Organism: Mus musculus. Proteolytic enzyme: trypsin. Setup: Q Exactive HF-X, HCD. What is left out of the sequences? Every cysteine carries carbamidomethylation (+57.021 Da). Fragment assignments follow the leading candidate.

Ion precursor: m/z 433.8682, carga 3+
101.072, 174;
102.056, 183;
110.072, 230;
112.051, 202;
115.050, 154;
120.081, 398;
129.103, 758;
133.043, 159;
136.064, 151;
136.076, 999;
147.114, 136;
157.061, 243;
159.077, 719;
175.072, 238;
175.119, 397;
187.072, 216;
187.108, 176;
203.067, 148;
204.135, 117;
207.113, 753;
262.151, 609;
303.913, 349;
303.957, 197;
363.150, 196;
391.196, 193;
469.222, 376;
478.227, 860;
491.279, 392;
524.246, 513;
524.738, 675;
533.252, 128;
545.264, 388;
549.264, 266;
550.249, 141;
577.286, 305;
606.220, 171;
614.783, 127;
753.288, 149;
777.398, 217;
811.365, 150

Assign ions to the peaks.
y1+ +R 175.12; y4+ +CNK 577.29; y6+ +SI 777.40; y7++ +C 469.22; y8++ +Q 533.25; y9++ +Y 614.78; y8-H2O++ 524.25; y8-NH3++ 524.74; a2+ 207.11; immonium Q 101.07; immonium C(cam) 133.04; immonium Y 136.08

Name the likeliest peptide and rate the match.
AYQCSICNKR
Reliability: secure
Lower-ranked matches: none
Probably co-isolated: SDCKDFASESR, charge 3, m/z 434.52; its peaks: b2+ 203.07; y2+ 262.15; y3+ 391.20; y4+ 478.23; y5+ 549.26; b5+ 606.22; b6+ 753.29; y7+ 811.37